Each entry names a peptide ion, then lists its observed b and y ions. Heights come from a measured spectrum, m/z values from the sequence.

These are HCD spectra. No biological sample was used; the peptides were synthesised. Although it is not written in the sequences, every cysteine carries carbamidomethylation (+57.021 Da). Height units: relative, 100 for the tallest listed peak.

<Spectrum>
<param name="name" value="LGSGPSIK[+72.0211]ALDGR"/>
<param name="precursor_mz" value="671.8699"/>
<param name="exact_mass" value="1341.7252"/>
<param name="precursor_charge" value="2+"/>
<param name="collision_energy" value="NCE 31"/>
<ms2>
<peak mz="171.11" intensity="19.7" ann="b(2)"/>
<peak mz="175.12" intensity="29.3" ann="y(1)"/>
<peak mz="232.14" intensity="64.0" ann="y(2)"/>
<peak mz="258.14" intensity="8.5" ann="b(3)"/>
<peak mz="315.17" intensity="6.2" ann="b(4)"/>
<peak mz="347.17" intensity="37.9" ann="y(3)"/>
<peak mz="422.75" intensity="7.1" ann="y(7)++"/>
<peak mz="460.25" intensity="33.2" ann="y(4)"/>
<peak mz="466.26" intensity="1.6" ann="y(8)++"/>
<peak mz="499.25" intensity="6.5" ann="b(6)"/>
<peak mz="514.79" intensity="58.3" ann="y(9)++"/>
<peak mz="531.29" intensity="57.9" ann="y(5)"/>
<peak mz="543.30" intensity="21.7" ann="y(10)++"/>
<peak mz="556.30" intensity="4.8" ann="b(11)++"/>
<peak mz="584.81" intensity="3.0" ann="b(12)++"/>
<peak mz="586.82" intensity="4.9" ann="y(11)++"/>
<peak mz="612.34" intensity="1.5" ann="b(7)"/>
<peak mz="615.33" intensity="9.3" ann="y(12)++"/>
<peak mz="731.40" intensity="100.0" ann="y(6)"/>
<peak mz="812.45" intensity="4.3" ann="b(8)"/>
<peak mz="844.49" intensity="30.2" ann="y(7)"/>
<peak mz="931.52" intensity="26.2" ann="y(8)"/>
<peak mz="1028.57" intensity="44.3" ann="y(9)"/>
<peak mz="1085.59" intensity="16.3" ann="y(10)"/>
<peak mz="1111.60" intensity="0.5" ann="b(11)"/>
<peak mz="1172.63" intensity="8.1" ann="y(11)"/>
<peak mz="1229.65" intensity="9.4" ann="y(12)"/>
</ms2>
</Spectrum>

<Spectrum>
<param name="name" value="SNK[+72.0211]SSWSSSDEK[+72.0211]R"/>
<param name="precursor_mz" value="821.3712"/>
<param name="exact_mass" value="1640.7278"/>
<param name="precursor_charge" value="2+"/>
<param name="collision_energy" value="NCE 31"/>
<ms2>
<peak mz="175.12" intensity="28.7" ann="y(1)"/>
<peak mz="202.08" intensity="22.7" ann="b(2)"/>
<peak mz="375.24" intensity="18.4" ann="y(2)"/>
<peak mz="402.20" intensity="89.9" ann="b(3)"/>
<peak mz="489.23" intensity="15.7" ann="b(4)"/>
<peak mz="504.28" intensity="23.3" ann="y(3)"/>
<peak mz="533.74" intensity="1.9" ann="y(8)++"/>
<peak mz="577.26" intensity="1.2" ann="y(9)++"/>
<peak mz="619.30" intensity="13.0" ann="y(4)"/>
<peak mz="634.26" intensity="0.7" ann="b(11)++"/>
<peak mz="706.34" intensity="23.1" ann="y(5)"/>
<peak mz="720.83" intensity="4.1" ann="y(11)++"/>
<peak mz="762.34" intensity="6.7" ann="b(6)"/>
<peak mz="793.37" intensity="47.8" ann="y(6)"/>
<peak mz="849.37" intensity="4.2" ann="b(7)"/>
<peak mz="880.40" intensity="100.0" ann="y(7)"/>
<peak mz="936.41" intensity="1.7" ann="b(8)"/>
<peak mz="1066.48" intensity="51.9" ann="y(8)"/>
<peak mz="1138.46" intensity="0.6" ann="b(10)"/>
<peak mz="1153.51" intensity="64.9" ann="y(9)"/>
<peak mz="1240.54" intensity="75.2" ann="y(10)"/>
<peak mz="1440.66" intensity="4.6" ann="y(11)"/>
</ms2>
</Spectrum>

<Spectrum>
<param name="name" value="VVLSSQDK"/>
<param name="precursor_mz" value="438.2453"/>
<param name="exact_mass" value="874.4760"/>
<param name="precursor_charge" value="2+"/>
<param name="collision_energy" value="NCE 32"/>
<ms2>
<peak mz="147.11" intensity="4.2" ann="y(1)"/>
<peak mz="199.14" intensity="36.3" ann="b(2)"/>
<peak mz="262.14" intensity="4.9" ann="y(2)"/>
<peak mz="282.63" intensity="0.1" ann="y(5)++"/>
<peak mz="312.23" intensity="1.1" ann="b(3)"/>
<peak mz="339.18" intensity="1.9" ann="y(6)++"/>
<peak mz="388.71" intensity="1.1" ann="y(7)++"/>
<peak mz="390.20" intensity="3.1" ann="y(3)"/>
<peak mz="399.26" intensity="0.2" ann="b(4)"/>
<peak mz="477.23" intensity="11.0" ann="y(4)"/>
<peak mz="564.26" intensity="25.9" ann="y(5)"/>
<peak mz="614.35" intensity="0.1" ann="b(6)"/>
<peak mz="677.35" intensity="100.0" ann="y(6)"/>
<peak mz="729.38" intensity="0.1" ann="b(7)"/>
<peak mz="776.41" intensity="15.4" ann="y(7)"/>
</ms2>
</Spectrum>

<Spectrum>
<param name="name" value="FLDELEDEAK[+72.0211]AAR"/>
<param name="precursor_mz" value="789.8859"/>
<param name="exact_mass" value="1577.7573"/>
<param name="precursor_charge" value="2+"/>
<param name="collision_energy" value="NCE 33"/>
<ms2>
<peak mz="175.12" intensity="28.2" ann="y(1)"/>
<peak mz="246.16" intensity="12.3" ann="y(2)"/>
<peak mz="261.16" intensity="20.2" ann="b(2)"/>
<peak mz="317.19" intensity="25.8" ann="y(3)"/>
<peak mz="376.19" intensity="35.4" ann="b(3)"/>
<peak mz="505.23" intensity="16.4" ann="b(4)"/>
<peak mz="517.31" intensity="11.2" ann="y(4)"/>
<peak mz="588.35" intensity="25.1" ann="y(5)"/>
<peak mz="717.39" intensity="31.1" ann="y(6)"/>
<peak mz="832.42" intensity="58.3" ann="y(7)"/>
<peak mz="961.46" intensity="100.0" ann="y(8)"/>
<peak mz="1074.54" intensity="56.5" ann="y(9)"/>
<peak mz="1203.59" intensity="27.0" ann="y(10)"/>
<peak mz="1318.61" intensity="74.6" ann="y(11)"/>
<peak mz="1431.70" intensity="3.4" ann="y(12)"/>
</ms2>
</Spectrum>

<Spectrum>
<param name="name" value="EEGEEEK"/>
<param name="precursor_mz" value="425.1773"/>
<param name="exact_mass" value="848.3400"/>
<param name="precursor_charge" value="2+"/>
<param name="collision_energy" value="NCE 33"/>
<ms2>
<peak mz="147.11" intensity="100.0" ann="y(1)"/>
<peak mz="276.16" intensity="8.3" ann="y(2)"/>
<peak mz="316.11" intensity="93.9" ann="b(3)"/>
</ms2>
</Spectrum>

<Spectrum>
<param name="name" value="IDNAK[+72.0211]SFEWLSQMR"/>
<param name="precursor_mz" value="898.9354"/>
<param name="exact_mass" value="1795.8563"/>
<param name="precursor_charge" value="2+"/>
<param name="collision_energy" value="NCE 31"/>
<ms2>
<peak mz="175.12" intensity="33.3" ann="y(1)"/>
<peak mz="229.12" intensity="25.3" ann="b(2)"/>
<peak mz="306.16" intensity="5.4" ann="y(2)"/>
<peak mz="343.16" intensity="31.0" ann="b(3)"/>
<peak mz="414.20" intensity="21.4" ann="b(4)"/>
<peak mz="434.22" intensity="22.3" ann="y(3)"/>
<peak mz="521.25" intensity="57.2" ann="y(4)"/>
<peak mz="614.31" intensity="7.6" ann="b(5)"/>
<peak mz="634.33" intensity="36.4" ann="y(5)"/>
<peak mz="727.86" intensity="1.4" ann="y(11)++"/>
<peak mz="784.88" intensity="9.6" ann="y(12)++"/>
<peak mz="820.41" intensity="69.3" ann="y(6)"/>
<peak mz="842.39" intensity="1.2" ann="y(13)++"/>
<peak mz="848.41" intensity="3.0" ann="b(7)"/>
<peak mz="949.46" intensity="39.9" ann="y(7)"/>
<peak mz="1096.52" intensity="51.6" ann="y(8)"/>
<peak mz="1163.54" intensity="1.8" ann="b(9)"/>
<peak mz="1183.56" intensity="100.0" ann="y(9)"/>
<peak mz="1276.62" intensity="1.4" ann="b(10)"/>
<peak mz="1383.67" intensity="35.7" ann="y(10)"/>
<peak mz="1454.71" intensity="8.9" ann="y(11)"/>
<peak mz="1568.75" intensity="5.9" ann="y(12)"/>
<peak mz="1683.78" intensity="5.4" ann="y(13)"/>
</ms2>
</Spectrum>

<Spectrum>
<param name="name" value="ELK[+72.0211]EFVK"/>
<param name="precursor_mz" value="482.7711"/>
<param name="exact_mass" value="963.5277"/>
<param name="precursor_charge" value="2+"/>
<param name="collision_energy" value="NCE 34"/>
<ms2>
<peak mz="147.11" intensity="100.0" ann="y(1)"/>
<peak mz="243.13" intensity="2.9" ann="b(2)"/>
<peak mz="246.18" intensity="3.0" ann="y(2)"/>
<peak mz="393.25" intensity="3.1" ann="y(3)"/>
<peak mz="418.25" intensity="6.1" ann="y(6)++"/>
<peak mz="443.25" intensity="12.3" ann="b(3)"/>
<peak mz="522.29" intensity="4.1" ann="y(4)"/>
<peak mz="722.41" intensity="6.7" ann="y(5)"/>
<peak mz="835.49" intensity="7.6" ann="y(6)"/>
</ms2>
</Spectrum>